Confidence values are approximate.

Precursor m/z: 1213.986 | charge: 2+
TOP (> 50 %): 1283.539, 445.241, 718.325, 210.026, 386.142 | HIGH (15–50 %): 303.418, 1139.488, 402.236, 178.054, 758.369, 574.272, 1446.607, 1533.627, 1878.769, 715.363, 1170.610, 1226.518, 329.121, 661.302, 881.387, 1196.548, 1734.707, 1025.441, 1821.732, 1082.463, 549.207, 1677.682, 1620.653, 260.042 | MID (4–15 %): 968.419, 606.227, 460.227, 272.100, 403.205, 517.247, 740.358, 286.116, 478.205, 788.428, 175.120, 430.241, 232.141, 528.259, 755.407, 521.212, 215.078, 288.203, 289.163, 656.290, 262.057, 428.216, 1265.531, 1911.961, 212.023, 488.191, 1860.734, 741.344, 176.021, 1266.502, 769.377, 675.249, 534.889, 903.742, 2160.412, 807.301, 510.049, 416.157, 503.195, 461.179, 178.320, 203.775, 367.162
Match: [Carbamyl]-GGGGGGYGSGGSSYGSGGGSYGSGGGGGGGR (prob. 85%)
PTMs: carbamylation on the N-terminus | Share of listed intensity explained: 57% | Protein: Keratin, type II cytoskeletal 1 (KRT1, P04264) | Species: Homo sapiens | Neutral mass: 2425.957 Da
Peak labels:
1283.539 → y17
718.325 → y10
386.142 → b6
1139.488 → y15
574.272 → y8
1446.607 → y18
1533.627 → y19
1878.769 → y24
1226.518 → y16
329.121 → b5
661.302 → y9
881.387 → y11
1734.707 → y22
1025.441 → y13
1821.732 → y23
1082.463 → y14
549.207 → b7
1677.682 → y21
1620.653 → y20
968.419 → y12
606.227 → b8
460.227 → y6
272.100 → b4
403.205 → y5
517.247 → y7
175.120 → y1
232.141 → y2
521.212 → a7
215.078 → b3
289.163 → y3
1265.531 → y17-H2O
1860.734 → y24-H2O
1266.502 → y17-NH3
675.249 → b9-H2O
807.301 → b11

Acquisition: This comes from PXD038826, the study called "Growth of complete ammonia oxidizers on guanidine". Biological source: Candidatus Nitrospira inopinata. The digest was prepared with trypsin. Measured on Q Exactive HF (HCD).